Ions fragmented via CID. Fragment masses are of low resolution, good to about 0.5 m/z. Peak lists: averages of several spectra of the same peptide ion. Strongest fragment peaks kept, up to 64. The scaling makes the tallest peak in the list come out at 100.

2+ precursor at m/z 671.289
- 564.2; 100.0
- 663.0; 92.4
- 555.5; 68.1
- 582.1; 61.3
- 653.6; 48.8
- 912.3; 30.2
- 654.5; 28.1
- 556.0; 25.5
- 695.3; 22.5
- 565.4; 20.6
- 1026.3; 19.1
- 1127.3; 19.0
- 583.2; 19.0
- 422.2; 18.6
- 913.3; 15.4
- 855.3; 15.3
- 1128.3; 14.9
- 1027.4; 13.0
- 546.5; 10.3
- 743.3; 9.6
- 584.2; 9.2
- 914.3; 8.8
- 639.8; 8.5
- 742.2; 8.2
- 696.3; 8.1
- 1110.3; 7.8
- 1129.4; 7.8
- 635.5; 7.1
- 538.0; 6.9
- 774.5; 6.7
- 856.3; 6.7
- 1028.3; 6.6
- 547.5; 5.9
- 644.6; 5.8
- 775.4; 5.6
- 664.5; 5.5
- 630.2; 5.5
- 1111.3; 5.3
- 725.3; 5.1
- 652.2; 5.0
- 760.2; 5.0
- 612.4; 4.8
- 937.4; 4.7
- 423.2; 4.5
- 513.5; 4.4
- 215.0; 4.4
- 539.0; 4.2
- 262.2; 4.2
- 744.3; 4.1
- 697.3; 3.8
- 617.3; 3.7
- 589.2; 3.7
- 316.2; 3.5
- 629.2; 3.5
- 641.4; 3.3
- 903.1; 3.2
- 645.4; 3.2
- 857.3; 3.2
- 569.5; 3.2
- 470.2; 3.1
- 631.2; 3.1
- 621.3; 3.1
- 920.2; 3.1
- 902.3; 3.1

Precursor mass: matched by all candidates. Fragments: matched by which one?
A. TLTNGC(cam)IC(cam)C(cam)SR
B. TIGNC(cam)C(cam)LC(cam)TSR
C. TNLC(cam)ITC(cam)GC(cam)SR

TLTNGC(cam)IC(cam)C(cam)SR, candidate A.

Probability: 99%
Assignments:
b(2): 215.0
y(2): 262.2
b(3): 316.2
y(3): 422.2
y(3) isotope: 423.2
b(5)-NH3: 470.2
y(9)++ or y(4)-H2O: 564.2
y(4): 582.1
y(4) isotope: 583.2
b(6)-H2O: 629.2
b(6)-NH3: 630.2
y(5): 695.3
y(5) isotope: 696.3
b(7)-NH3: 743.3
b(7)-NH3 isotope: 744.3
b(7): 760.2
y(6): 855.3
y(6) isotope: 856.3
b(8)-H2O: 902.3
y(7): 912.3
y(7) isotope: 913.3
y(8): 1026.3
y(8) isotope: 1027.4
y(9)-NH3: 1110.3
y(9)-NH3 isotope: 1111.3
y(9): 1127.3
y(9) isotope: 1128.3